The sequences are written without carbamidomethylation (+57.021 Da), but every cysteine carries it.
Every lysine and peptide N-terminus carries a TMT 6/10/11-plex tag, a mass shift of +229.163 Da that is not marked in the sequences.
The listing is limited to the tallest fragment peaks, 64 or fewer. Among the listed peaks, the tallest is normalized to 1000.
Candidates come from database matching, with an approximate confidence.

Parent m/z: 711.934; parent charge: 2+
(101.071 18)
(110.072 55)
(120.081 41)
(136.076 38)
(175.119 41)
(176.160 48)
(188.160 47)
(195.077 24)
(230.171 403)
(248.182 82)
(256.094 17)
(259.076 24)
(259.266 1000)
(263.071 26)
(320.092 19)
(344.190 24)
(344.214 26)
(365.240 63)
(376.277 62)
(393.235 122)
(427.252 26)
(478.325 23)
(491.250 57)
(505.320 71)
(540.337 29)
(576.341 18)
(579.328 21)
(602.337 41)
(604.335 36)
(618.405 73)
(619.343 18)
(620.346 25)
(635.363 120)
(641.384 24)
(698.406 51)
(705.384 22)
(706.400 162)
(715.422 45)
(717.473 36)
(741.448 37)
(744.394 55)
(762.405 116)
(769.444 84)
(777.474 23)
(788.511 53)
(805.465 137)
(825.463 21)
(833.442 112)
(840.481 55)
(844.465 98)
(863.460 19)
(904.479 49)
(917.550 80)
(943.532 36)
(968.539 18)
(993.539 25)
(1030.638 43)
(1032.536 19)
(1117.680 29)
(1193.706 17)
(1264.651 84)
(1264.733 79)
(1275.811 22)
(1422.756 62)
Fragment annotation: 505.320: y2 +KE, 618.405: y3 +L, 717.473: y4 +V, 788.511: y5 +A, 917.550: y6 +E, 1030.638: y7 +I, 393.235: b1 +Y, 635.363: b3 +IE, 706.400: b4 +A, 805.465: b5 +V, 1275.811: b7 +LK, 365.240: a1, 478.325: a2, 777.474: a5, 136.076: imm. Y, 230.171: whole tag
Likeliest peptide: YIEAVLKE
Estimated probability: 99%
PTMs: only the fixed ones | Molecular formula: C61[13C]8H113N11[15N]2O18 | Backbone bonds with an ion: 7 of 7 | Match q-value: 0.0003 | Source protein: Na(+)/H(+) antiporter subunit D (mrpD, O05229) | Measured neutral mass: 1421.853 Da

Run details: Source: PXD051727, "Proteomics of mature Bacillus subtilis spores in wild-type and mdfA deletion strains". Species sampled: Bacillus subtilis PY79. The sample: strain: PY79; material: mature spores; extract: high pH reversed-phase peptide fraction; fraction: 4. Digestion: trypsin. Instrument used: Orbitrap Fusion.